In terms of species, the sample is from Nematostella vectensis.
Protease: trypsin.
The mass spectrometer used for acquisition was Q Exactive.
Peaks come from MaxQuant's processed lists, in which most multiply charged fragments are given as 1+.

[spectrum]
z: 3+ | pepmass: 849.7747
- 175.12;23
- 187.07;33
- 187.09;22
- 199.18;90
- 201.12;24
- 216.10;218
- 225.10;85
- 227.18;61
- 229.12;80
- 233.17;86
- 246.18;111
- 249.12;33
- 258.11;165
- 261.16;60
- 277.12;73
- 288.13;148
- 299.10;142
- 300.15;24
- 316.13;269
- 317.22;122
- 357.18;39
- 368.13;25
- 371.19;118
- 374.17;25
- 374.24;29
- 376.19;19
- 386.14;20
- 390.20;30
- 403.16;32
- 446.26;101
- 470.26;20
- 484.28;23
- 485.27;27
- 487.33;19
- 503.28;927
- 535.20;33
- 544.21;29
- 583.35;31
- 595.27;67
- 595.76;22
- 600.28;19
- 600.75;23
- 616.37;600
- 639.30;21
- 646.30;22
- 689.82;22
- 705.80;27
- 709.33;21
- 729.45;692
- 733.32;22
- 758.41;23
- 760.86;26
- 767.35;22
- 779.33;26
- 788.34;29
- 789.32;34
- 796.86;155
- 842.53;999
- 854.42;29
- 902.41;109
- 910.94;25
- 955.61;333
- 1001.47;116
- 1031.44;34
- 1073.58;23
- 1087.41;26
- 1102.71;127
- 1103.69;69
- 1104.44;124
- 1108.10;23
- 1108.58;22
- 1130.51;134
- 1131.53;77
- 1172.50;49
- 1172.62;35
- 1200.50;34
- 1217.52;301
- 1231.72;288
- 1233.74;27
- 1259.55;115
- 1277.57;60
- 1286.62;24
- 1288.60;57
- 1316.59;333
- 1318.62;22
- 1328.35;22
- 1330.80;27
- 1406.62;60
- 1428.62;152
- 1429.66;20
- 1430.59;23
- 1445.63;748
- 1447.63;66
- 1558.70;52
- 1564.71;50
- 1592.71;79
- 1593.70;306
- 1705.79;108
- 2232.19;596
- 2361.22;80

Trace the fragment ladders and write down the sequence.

Precursor neutral mass is 2546.302 Da (m/z 849.7747, charge state 3+).

Stepping through the y ions from the C-terminus, beginning from water plus a proton (19.018):
y2 246.18: +227.16 = tentatively K + V, order unknown
y3 317.22: +71.04 = A
y4 446.26: +129.04 = E
y5 503.28: +57.02 = G
y6 616.37: +113.09 = L/I
y7 729.45: +113.08 = L/I
y8 842.53: +113.08 = L/I
y9 955.61: +113.08 = L/I
y11 1231.72: +276.11 = tentatively E + F, order unknown
y12 1330.80: +99.08 = V
y? 2232.19: +901.39 = a gap that this step does not resolve
y? 2361.22: +129.03 = E
Interval from the last y ion to the full peptide (MH+): 186.09 = W

In the b series, reading runs from the N-terminus and begins at a proton (1.007):
b2 316.13: +315.12 = tentatively E + W, order unknown
b3 403.16: +87.03 = S
b? 1104.44: +701.28 = a gap that this step does not resolve
b? 1217.52: +113.08 = L/I
b? 1316.59: +99.07 = V
b? 1445.63: +129.04 = E
b? 1592.71: +147.08 = F
b? 1705.79: +113.08 = L/I

Result: WES[gap 701.28]LVEFLLLLGEA[gap 227.16], incomplete where a mass is shown. L stands for leucine or isoleucine, which have the same mass.

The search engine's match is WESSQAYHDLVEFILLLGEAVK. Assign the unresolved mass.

The gap of 701.28 is SQAYHD, calculated 701.277.
The gap of 227.16 is VK, calculated 227.163.
Whole peptide: calculated 2546.306 Da, measured 2546.302.

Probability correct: 99%
Assignments: int. GE (187.07) | int. IL-CO (199.18) | int. DL-CO (201.12) | int. IL (227.18) | int. DL (229.12) | int. FI-CO (233.17) | y2 (246.18) | int. EF-CO (249.12) | int. GEA (258.11) | int. FI (261.16) | int. EF (277.12) | a2 (288.13) | int. LGE (300.15) | b2 (316.13) | y3 (317.22) | int. GEAV (357.18) | int. LGEA (371.19) | int. SSQA (374.17) | int. FIL (374.24) | int. VEF (376.19) | int. EFI (390.20) | b3 (403.16) | y4 (446.26) | y5-H2O (485.27) | y5 (503.28) | b9-NH3++ (544.21) | b10-NH3++ (600.75) | y6 (616.37) | y7 (729.45) | b13-NH3++ (788.34) | b13++ (796.86) | y8 (842.53) | y9 (955.61) | b9-NH3 (1087.41) | b9 (1104.44) | y20-NH3++ (1108.10) | y21-NH3++ (1172.62) | b10-NH3 (1200.50) | b10 (1217.52) | y11 (1231.72) | a11 (1288.60) | b11 (1316.59) | y12 (1330.80) | b12-NH3 (1428.62) | b12 (1445.63) | a13 (1564.71) | b13 (1592.71) | b14 (1705.79) | y20 (2232.19) | y21 (2361.22)